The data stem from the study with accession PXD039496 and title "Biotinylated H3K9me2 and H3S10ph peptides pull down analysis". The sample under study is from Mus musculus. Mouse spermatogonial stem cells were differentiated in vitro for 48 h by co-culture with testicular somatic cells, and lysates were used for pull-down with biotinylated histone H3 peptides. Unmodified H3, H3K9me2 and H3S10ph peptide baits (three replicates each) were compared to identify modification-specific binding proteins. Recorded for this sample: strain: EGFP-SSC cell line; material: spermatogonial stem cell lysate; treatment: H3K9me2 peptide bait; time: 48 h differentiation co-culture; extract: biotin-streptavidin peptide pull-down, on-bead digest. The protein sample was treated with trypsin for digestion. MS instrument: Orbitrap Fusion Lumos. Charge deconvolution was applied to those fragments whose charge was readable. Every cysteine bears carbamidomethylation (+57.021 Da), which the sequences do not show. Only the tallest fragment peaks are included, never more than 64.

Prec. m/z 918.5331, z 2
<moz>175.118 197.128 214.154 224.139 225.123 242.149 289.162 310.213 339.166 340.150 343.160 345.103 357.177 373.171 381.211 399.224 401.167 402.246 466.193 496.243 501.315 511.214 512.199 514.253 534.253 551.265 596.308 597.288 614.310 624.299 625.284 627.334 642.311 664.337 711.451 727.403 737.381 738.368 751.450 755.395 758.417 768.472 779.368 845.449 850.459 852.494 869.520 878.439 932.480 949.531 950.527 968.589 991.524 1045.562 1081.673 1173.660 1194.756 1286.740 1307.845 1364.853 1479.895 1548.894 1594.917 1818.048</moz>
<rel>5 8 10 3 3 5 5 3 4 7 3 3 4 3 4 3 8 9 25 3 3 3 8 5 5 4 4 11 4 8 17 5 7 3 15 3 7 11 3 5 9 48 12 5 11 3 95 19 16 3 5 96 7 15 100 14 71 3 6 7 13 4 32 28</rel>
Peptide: QLDS(+27.99)GLLLVTGPLVINR (strong)
Modifications: formylation on S4
Formula: C82H142N22O25
Precursor mass error: -0.0 ppm
Matched intensity: 75%
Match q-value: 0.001
Source protein: Large ribosomal subunit protein eL6 (Rpl6, P47911)
Species: Mus musculus
Neutral mass: 1835.052 Da
Order taken from the database: Q1-L2, P12-L13
Peak assignments: 175.118: y(1) | 214.154: a(2) | 224.139: b(2)-H2O | 225.123: b(2)-NH3 | 242.149: b(2) | 289.162: y(2) | 310.213: int(PLV) | 339.166: b(3)-H2O | 340.150: b(3)-NH3 | 357.177: b(3) | 399.224: int(S(+27.99)GLL) | 401.167: int(LDS(+27.99)G) | 402.246: y(3) | 501.315: y(4) | 511.214: b(5)-H2O | 512.199: b(5)-NH3 | 614.310: a(6) | 624.299: b(6)-H2O | 625.284: b(6)-NH3 | 642.311: b(6) | 711.451: y(6) | 727.403: a(7) | 737.381: b(7)-H2O | 738.368: b(7)-NH3 | 751.450: y(7)-NH3 | 755.395: b(7) | 768.472: y(7) | 850.459: b(8)-H2O | 852.494: y(8)-NH3 | 869.520: y(8) | 949.531: b(9)-H2O | 950.527: b(9)-NH3 | 968.589: y(9) | 1081.673: y(10) | 1194.756: y(11) | 1307.845: y(12) | 1364.853: y(13) | 1479.895: y(14) | 1594.917: y(15)